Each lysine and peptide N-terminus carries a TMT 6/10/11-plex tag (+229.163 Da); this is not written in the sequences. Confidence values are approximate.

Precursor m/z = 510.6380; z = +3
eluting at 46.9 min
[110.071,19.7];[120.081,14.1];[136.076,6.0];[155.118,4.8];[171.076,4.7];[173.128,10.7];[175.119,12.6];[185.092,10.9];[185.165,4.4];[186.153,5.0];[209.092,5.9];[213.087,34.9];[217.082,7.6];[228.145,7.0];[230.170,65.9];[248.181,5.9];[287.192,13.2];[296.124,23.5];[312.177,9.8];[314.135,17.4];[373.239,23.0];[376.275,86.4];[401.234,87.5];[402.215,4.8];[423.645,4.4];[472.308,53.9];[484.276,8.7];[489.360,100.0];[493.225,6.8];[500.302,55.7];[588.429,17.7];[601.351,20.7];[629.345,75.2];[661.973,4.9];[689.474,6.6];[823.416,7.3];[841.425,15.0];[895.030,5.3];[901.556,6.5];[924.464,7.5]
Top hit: GNVEPDTVLK, high, 99%
Calculated monoisotopic mass: 1528.8867 Da
Error: +3.6 ppm
Protein match: HMA domain-containing protein (KIW84_064817, A0A9D4WDN4)
Protein's organism: Pisum sativum
Neutral mass: 1528.892 Da
Order not fixed by the main ion series: P5-D6
Marked peaks: [(185.092, "int PD-28"), (213.087, "int PD"), (217.082, "int DT"), (230.170, "cleaved tag"), (287.192, "b1"), (296.124, "int PDT-18"), (314.135, "int PDT"), (373.239, "a2"), (376.275, "y1"), (401.234, "b2"), (472.308, "a3"), (489.360, "y2"), (500.302, "b3"), (588.429, "y3"), (601.351, "a4"), (629.345, "b4"), (689.474, "y4"), (823.416, "b6-18"), (841.425, "b6"), (901.556, "y6"), (924.464, "b7-18")]

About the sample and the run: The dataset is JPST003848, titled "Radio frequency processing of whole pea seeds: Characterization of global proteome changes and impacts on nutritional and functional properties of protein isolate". The sample analysed here came from Lathyrus oleraceus subsp. oleraceus. Conditions of this sample: material: seed protein isolate. Enzyme: trypsin. MS/MS on Q Exactive, fragmentation by HCD.